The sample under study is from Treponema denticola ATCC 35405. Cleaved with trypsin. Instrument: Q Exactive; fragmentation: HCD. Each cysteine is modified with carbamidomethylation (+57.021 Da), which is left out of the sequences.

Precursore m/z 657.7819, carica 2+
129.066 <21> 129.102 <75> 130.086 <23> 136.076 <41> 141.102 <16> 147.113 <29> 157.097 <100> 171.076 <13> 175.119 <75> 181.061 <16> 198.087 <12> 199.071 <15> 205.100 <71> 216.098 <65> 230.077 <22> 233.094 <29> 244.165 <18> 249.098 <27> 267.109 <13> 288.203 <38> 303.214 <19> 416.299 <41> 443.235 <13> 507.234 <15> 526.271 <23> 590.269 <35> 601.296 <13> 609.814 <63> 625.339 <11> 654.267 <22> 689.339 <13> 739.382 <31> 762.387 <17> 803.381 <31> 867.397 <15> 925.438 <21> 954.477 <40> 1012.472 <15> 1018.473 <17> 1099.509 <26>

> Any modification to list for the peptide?
Yes. What should be reported: oxidation on M7 and oxidation on M10.

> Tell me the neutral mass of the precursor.
Subtract 1.00728 from the m/z and multiply the result by 2: 1313.549 Da.

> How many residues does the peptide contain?
Number of residues: 11.

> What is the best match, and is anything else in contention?
#1 TMSQNVM[+15.9949]NAM[+15.9949]R	near certain, 99%

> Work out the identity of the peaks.
175.12 y1+
205.10 a2+
233.09 b2+
443.24 y4-CH4SO+
507.23 y4+
590.27 y5-CH4SO+
654.27 y5+
689.34 y6-CH4SO+
803.38 y7-CH4SO+
867.40 y7+
1018.47 y9-CH4SO+

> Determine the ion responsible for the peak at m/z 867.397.
The ion observed at m/z 867.397 is y7+. It represents the last 7 residues (NVMNAMR), charge 1+.

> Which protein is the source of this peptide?
Methyl-accepting chemotaxis protein (TDE_1009, Q73NZ1), residues 592 to 602.

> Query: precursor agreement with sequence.
Expected m/z 657.7836; deviation -2.6 ppm.

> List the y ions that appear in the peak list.
y1, y4, y5 and y7.